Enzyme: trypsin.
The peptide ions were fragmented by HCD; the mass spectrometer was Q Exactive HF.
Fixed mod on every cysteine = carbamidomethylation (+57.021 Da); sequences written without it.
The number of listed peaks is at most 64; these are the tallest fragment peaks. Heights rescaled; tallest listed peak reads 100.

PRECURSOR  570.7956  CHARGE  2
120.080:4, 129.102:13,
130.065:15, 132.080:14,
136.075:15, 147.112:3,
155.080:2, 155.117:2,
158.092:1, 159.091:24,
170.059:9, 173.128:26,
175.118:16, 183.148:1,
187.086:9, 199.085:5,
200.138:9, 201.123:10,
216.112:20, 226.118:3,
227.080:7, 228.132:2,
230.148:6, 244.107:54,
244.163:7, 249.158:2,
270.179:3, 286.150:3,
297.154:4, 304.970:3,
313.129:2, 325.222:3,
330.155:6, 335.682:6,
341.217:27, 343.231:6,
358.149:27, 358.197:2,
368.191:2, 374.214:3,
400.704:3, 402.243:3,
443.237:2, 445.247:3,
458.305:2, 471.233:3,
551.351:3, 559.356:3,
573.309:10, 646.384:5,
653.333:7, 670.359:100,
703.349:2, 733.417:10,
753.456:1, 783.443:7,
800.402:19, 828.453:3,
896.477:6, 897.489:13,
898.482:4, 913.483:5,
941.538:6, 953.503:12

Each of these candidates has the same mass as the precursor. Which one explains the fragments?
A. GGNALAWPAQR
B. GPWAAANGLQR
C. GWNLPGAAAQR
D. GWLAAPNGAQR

The answer is C, GWNLPGAAAQR.

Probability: 99%
Identified fragments: 670.359 -> y7 | 244.107 -> b2 | 358.149 -> b3 | 159.091 -> imm W | 216.112 -> a2 | 175.118 -> y1 | 897.489 -> y9 | 573.309 -> y6 | 200.138 -> NL-CO internal | 653.333 -> y7-NH3 | 783.443 -> y8 | 330.155 -> a3 | 335.682 -> y7 2+ | 297.154 -> PGAA internal | 286.150 -> y2-NH3 | 471.233 -> b4 | 226.118 -> PGA internal | 445.247 -> y4 | 374.214 -> y3 | 368.191 -> PGAAA internal | 155.080 -> PG internal | 228.132 -> NL internal | 443.237 -> a4 | 158.092 -> y1-NH3